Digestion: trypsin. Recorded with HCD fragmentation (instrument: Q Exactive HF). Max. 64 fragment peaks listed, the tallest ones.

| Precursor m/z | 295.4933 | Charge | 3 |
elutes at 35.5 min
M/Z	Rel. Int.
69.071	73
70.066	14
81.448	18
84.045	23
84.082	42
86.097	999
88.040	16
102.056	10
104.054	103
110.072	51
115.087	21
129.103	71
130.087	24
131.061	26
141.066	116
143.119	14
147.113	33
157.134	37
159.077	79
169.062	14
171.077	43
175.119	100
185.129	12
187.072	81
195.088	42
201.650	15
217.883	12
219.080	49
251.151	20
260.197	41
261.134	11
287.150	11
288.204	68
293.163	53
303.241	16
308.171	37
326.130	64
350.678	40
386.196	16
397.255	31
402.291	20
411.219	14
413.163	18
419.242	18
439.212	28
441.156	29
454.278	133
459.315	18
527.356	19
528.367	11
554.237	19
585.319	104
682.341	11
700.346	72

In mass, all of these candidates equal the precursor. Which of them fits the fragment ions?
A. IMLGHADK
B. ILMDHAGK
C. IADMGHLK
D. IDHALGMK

C, which is IADMGHLK. Matched b and y ions by option: 2 for A, 2 for B, 10 for C and 2 for D.

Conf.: very strong, 99%
Ions assigned: 86.097 -> imm. L/I | 454.278 -> y4 | 585.319 -> y5 | 104.054 -> imm. M | 187.072 -> internal-AD | 159.077 -> internal-AD-CO | 700.346 -> y6 | 129.103 -> y1-H2O | 326.130 -> internal-MGH | 293.163 -> y5^2 | 110.072 -> imm. H | 195.088 -> internal-GH | 84.082 -> imm. K-NH3 | 260.197 -> y2 | 350.678 -> y6^2 | 308.171 -> internal-GHL | 157.134 -> a2 | 147.113 -> y1 | 397.255 -> y3 | 441.156 -> internal-DMGH | 439.212 -> internal-MGHL | 130.087 -> y1-NH3 | 251.151 -> internal-HL | 386.196 -> y7^2 | 88.040 -> imm. D | 185.129 -> b2 | 682.341 -> y6-H2O